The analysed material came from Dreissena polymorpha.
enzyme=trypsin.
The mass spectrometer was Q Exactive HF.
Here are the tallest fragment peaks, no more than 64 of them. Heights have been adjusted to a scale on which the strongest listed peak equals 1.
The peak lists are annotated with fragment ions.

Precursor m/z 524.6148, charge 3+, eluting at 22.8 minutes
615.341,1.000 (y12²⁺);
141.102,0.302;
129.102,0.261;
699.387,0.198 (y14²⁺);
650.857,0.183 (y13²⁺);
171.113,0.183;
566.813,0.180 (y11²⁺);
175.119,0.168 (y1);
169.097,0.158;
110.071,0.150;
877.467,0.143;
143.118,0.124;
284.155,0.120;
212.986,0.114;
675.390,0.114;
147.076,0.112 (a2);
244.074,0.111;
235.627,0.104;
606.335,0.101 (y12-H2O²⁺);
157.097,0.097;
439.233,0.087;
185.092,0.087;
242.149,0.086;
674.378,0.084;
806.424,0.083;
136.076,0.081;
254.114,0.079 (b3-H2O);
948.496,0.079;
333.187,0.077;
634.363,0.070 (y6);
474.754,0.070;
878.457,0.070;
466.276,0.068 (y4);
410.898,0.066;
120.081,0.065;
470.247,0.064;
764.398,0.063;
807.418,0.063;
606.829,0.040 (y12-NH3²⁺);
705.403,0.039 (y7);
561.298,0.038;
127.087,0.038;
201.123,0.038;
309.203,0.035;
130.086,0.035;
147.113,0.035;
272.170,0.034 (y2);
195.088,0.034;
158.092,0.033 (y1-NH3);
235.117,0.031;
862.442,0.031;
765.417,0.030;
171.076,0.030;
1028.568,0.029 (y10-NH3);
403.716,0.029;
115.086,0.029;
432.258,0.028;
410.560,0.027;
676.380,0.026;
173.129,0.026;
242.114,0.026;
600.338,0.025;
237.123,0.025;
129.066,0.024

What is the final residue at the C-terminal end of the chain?
It is arginine (R).

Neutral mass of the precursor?
First m/z − 1.00728, then × 3: 1570.823 Da.

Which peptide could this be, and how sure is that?
SSPAPSPSRAPAPPPR [almost certain]

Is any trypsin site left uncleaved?
Yes, 1: after R9.